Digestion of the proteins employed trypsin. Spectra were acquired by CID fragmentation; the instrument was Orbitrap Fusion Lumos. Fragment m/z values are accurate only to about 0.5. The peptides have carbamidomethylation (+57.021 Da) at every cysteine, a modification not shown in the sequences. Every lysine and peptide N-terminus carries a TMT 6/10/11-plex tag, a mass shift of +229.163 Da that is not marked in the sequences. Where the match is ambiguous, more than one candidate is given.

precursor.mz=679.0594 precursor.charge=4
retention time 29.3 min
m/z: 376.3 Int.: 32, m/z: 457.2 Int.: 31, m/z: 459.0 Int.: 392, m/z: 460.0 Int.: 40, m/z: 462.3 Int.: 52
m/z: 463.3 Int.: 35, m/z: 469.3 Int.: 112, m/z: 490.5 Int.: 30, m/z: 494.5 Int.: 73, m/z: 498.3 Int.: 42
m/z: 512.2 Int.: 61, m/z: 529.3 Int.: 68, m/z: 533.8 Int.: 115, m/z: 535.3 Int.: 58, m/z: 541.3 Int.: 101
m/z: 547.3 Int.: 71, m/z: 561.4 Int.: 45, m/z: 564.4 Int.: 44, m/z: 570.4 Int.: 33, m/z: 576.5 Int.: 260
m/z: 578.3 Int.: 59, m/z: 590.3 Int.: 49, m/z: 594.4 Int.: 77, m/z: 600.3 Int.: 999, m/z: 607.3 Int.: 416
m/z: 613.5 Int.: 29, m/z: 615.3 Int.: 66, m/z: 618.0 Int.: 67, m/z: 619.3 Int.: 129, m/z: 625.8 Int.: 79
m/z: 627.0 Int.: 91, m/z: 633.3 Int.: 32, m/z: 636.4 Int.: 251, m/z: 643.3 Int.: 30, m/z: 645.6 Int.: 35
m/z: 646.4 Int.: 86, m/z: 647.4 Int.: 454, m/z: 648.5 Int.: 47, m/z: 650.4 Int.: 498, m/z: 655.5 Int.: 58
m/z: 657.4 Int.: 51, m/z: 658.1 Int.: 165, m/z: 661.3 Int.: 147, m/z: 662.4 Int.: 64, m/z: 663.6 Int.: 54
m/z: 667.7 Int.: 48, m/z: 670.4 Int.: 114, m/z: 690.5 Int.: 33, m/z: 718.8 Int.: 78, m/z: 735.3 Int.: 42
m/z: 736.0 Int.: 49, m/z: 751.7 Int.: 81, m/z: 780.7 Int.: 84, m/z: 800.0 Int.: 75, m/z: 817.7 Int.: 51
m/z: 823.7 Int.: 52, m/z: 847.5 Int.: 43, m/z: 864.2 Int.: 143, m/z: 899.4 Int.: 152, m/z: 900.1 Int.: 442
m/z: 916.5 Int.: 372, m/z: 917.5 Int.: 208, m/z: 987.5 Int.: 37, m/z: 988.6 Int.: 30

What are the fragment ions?
462.3 [y4] | 561.4 [y5 +V] | 690.5 [y6 +E] | 916.5 [y8 +PE] | 459.0 [y8++] | 987.5 [y9 +A] | 627.0 [b9++] | 864.2 [b13++] | 576.5 [b13+++] | 600.3 [b14+++ +A] | 751.7 [b18+++] | 533.8 [b7++ or b12+++] | 780.7 [y14++ or b19+++] | 899.4 [b14++ or y8-NH3] | 917.5 [y8 M+1]

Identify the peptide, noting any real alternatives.
HHSWSDSSVGCEQAPEEVSEAR (prob. 0.99)

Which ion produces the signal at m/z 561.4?
Peak m/z 561.4 -> y5: the last 5 residues (VSEAR), charge 1+.

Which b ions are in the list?
b9, b13, b14 and b18.

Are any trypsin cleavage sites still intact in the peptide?
None were missed.